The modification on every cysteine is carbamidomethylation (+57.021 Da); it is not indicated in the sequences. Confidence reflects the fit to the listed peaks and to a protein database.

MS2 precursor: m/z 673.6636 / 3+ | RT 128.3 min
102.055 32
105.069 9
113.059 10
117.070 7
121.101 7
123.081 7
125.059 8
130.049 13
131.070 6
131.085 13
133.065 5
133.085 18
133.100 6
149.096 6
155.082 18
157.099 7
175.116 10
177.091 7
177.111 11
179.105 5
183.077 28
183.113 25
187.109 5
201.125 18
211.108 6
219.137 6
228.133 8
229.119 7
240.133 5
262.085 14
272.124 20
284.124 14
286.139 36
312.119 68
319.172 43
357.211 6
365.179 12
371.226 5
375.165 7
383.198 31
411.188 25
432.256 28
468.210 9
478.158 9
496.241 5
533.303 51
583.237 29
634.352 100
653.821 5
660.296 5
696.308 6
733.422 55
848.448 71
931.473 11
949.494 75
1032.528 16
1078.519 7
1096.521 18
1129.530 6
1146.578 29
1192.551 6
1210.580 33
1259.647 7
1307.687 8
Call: (-17.03)-QAEVGDILNM(+15.99)TDVTTLGSR [firm, 99%]
Modifications: cyclisation to pyroglutamate on the N-terminus and oxidation on M10
Calculated monoisotopic mass: 2017.9626 Da
Precursor mass error: +3.1 ppm
Cleavages seen: 15 of 18
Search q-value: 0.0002
Taxon: Saccharomyces cerevisiae
Precursor neutral mass: 2017.969 Da
Residues the ladder does not order: Q1-A2, G17-S18
Assignments:
102.055 32 immonium E
105.069 9 ?
113.059 10 ?
117.070 7 ?
121.101 7 ?
123.081 7 ?
125.059 8 ?
130.049 13 ?
131.070 6 ?
131.085 13 ?
133.065 5 ?
133.085 18 ?
133.100 6 ?
149.096 6 ?
155.082 18 a2
157.099 7 ?
175.116 10 y1
177.091 7 ?
177.111 11 ?
179.105 5 ?
183.077 28 b2
183.113 25 int(VT-H2O)
187.109 5 ?
201.125 18 int(VT)
211.108 6 int(EV-H2O)
219.137 6 ?
228.133 8 int(LN)
229.119 7 int(EV)
240.133 5 ?
262.085 14 int(NM(+15.99))
272.124 20 int(VGD)
284.124 14 a3
286.139 36 int(EVG)
312.119 68 b3
319.172 43 y3
357.211 6 ?
365.179 12 ?
371.226 5 ?
375.165 7 ?
383.198 31 ?
411.188 25 b4
432.256 28 y4
468.210 9 b5
478.158 9 int(NM(+15.99)TD)
496.241 5 ?
533.303 51 y5
583.237 29 b6
634.352 100 y6
653.821 5 y12-NH3 2+
660.296 5 ?
696.308 6 ?
733.422 55 y7
848.448 71 y8
931.473 11 y9-H2O
949.494 75 y9
1032.528 16 y10-CH4SO
1078.519 7 y10-H2O
1096.521 18 y10
1129.530 6 ?
1146.578 29 y11-CH4SO
1192.551 6 y11-H2O
1210.580 33 y11
1259.647 7 ?
1307.687 8 ?

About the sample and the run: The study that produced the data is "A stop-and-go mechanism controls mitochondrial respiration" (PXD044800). Organism of origin: Saccharomyces cerevisiae. Conditions of this sample: material: mitochondria. Enzymatic digestion was performed using trypsin. For these measurements the instrument was Orbitrap Exploris 480.